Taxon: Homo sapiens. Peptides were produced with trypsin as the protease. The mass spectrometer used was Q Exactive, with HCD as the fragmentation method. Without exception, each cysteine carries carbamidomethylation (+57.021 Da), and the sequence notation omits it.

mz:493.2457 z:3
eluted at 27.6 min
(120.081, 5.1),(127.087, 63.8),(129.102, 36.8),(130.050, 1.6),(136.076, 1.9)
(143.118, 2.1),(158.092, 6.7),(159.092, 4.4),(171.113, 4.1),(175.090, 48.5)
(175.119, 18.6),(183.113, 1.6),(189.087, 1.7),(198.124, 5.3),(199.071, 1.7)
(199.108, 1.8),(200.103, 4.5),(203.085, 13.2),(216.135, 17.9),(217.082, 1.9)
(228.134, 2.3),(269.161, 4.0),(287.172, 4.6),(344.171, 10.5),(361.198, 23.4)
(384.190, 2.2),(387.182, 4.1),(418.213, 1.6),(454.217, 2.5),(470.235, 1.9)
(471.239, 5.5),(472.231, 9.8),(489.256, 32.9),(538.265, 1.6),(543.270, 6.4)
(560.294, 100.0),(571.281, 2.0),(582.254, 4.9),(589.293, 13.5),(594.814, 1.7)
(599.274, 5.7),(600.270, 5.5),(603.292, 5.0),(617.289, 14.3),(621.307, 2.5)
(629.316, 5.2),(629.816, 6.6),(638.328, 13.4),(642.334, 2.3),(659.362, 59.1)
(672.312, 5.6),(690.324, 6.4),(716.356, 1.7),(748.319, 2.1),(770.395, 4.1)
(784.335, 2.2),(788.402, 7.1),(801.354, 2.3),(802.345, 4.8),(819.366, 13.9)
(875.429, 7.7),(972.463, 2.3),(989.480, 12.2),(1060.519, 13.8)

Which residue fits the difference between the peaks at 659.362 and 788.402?
The match is glutamate (E): gap 129.040, residue mass 129.043.

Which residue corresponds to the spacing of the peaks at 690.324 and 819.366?
With a residue mass of 129.043, glutamate (E) matches the gap of 129.042.

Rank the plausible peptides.
AMSKANSEVAQWR
Estimated confidence: 99%

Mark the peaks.
560.29 = y4 | 659.36 = y5 | 175.09 = a2 | 361.20 = y2 | 175.12 = y1 | 216.14 = int. SK | 819.37 = b8 | 1060.52 = y9 | 638.33 = y11++ | 203.09 = b2 | 989.48 = b10 | 344.17 = y2-NH3 | 875.43 = y7 | 788.40 = y6 | 158.09 = y1-NH3 | 629.82 = y11-NH3++ | 543.27 = y4-NH3 | 690.32 = b7 | 672.31 = b7-H2O | 471.24 = b5-H2O | 198.12 = int. SK-H2O | 629.32 = y11-H2O++ | 603.29 = b6 | 802.35 = b8-NH3 | 287.17 = int. SKA | 200.10 = int. AQ | 159.09 = immonium W | 770.40 = y6-H2O | 171.11 = int. VA | 269.16 = int. SKA-H2O | 801.35 = b8-H2O | 642.33 = y5-NH3 | 143.12 = int. VA-CO | 217.08 = int. SE | 199.07 = int. SE-H2O | 594.81 = y10++ | 189.09 = int. SE-CO | 418.21 = b4

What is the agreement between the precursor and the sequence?
Calc. m/z 493.2454, error +0.6 ppm.

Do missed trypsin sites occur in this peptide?
1; cleavage was missed after K4.

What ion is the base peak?
m/z 560.294, ion y4, the last 4 residues (AQWR), charge 1+.